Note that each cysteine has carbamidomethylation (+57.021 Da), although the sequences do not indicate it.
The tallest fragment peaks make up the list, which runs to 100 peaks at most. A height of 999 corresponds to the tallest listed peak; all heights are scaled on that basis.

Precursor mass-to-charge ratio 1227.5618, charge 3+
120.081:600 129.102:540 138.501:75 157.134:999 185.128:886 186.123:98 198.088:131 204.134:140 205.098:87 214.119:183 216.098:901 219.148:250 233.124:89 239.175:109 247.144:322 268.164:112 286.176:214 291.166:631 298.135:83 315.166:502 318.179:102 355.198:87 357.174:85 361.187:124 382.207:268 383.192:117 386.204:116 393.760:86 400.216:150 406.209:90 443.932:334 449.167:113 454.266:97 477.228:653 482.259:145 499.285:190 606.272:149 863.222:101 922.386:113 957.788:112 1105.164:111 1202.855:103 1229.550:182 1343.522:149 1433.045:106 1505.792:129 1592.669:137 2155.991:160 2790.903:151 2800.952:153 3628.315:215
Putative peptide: ALTNVFVNSYDGFELEKANFQEENSNNEGESGK
Posterior probability: 90%
Modifications: none | Molecular formula: C158H234N42O60 | Precursor error: +2.3 ppm | Intensity explained: 72% | Cleavages seen: 8 of 32 | Source protein: Flagellar filament outer layer protein FlaA (FUT82_03550, A0A0B7GV46) | Residues: 208-240 | Precursor neutral mass: 3679.664 Da
Peak assignments:
- immonium F, 120.081
- y1-H2O, 129.102
- a2, 157.134
- b2, 185.128
- y2-H2O, 186.123
- int TN-H2O, 198.088
- y2, 204.134
- int GF, 205.098
- int NV, 214.119
- int TN, 216.098
- int VF-CO, 219.148
- int VF, 247.144
- b3-H2O, 268.164
- b3, 286.176
- y3, 291.166
- int TNV, 315.166
- int NVF, 361.187
- b4-H2O, 382.207
- b4-NH3, 383.192
- b4, 400.216
- int DGFE, 449.167
- y5, 477.228
- b5-NH3, 482.259
- b5, 499.285
- y6, 606.272

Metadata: Recorded for this sample: material: cell pellet. Protease: trypsin. Instrument | Q Exactive.